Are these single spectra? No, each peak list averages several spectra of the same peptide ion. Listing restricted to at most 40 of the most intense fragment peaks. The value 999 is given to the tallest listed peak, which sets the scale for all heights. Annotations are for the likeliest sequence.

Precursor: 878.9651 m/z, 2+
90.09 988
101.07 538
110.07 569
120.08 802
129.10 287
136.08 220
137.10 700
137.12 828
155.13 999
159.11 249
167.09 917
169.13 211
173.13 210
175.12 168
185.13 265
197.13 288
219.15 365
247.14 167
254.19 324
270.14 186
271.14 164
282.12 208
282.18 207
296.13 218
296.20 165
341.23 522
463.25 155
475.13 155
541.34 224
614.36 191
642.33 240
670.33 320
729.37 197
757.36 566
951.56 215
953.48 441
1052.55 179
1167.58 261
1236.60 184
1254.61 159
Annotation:
101.07  immonium Q
110.07  immonium H
120.08  immonium F
219.15  a2
247.14  b2
296.20  internal PVV
642.33  a5
670.33  b5
729.37  a6
757.36  b6
953.48  b8
1052.55  b9
1167.58  b10
1236.60  b11-H2O
1254.61  b11
First choice: VFQTH[Carbamidomethyl]SPVVDSISVK[Carbamidomethyl]
Confidence in the match: low
Next best: VFQTH[Carbamidomethyl]SPVVD[Carbamidomethyl]SISVK (low)
The doubt is over which residue is modified.
Protein: Large ribosomal subunit protein bL19 (rplS, P0A7K6)
Position in protein: 73-87
Species: Escherichia coli

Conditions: The sample material stems from Escherichia coli. These are HCD spectra.